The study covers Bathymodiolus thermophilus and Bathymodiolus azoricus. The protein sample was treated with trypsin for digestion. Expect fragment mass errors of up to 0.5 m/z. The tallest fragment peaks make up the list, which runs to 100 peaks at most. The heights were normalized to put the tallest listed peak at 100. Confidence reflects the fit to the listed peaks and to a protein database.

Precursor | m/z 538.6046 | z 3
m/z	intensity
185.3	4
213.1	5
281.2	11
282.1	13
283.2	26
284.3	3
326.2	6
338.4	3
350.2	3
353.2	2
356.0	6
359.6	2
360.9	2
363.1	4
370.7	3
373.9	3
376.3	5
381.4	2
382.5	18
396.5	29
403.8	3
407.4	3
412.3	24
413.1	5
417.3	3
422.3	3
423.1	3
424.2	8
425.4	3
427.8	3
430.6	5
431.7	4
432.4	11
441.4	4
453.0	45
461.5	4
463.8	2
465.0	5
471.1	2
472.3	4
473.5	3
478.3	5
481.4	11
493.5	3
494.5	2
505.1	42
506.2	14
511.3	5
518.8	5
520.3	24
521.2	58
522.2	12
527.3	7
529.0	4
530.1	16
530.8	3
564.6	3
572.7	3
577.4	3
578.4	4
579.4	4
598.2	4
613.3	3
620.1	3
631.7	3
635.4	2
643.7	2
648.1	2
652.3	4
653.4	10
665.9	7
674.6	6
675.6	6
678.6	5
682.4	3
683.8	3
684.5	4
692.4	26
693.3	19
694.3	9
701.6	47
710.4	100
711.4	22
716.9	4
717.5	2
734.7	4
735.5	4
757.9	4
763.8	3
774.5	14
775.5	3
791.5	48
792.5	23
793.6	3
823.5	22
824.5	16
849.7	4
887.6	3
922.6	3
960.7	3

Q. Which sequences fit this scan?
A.
- VLYAMNVLGNDYNK | 99%

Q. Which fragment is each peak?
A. {"y6+": 710.4, "y4-H2O+": 521.2, "b7+": 791.5, "y12++": 701.6, "b8++": 453.0, "b7++": 396.5, "b6+": 692.4, "y7++": 412.3, "b7+ isotope": 792.5, "y6+ isotope": 711.4, "y7+": 823.5, "y4-H2O+ isotope": 522.2, "b9++": 481.4, "y5+": 653.4, "y3+": 424.2, "b2+": 213.1, "b3+": 376.3, "b5+": 578.4, "y3+ isotope": 425.4, "y8+": 922.6}

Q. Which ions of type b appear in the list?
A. b2, b3, b5, b6, b7, b8 and b9.

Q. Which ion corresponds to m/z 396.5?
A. The signal at m/z 396.5 corresponds to b7++, namely the first 7 residues (VLYAMNV), charge 2+.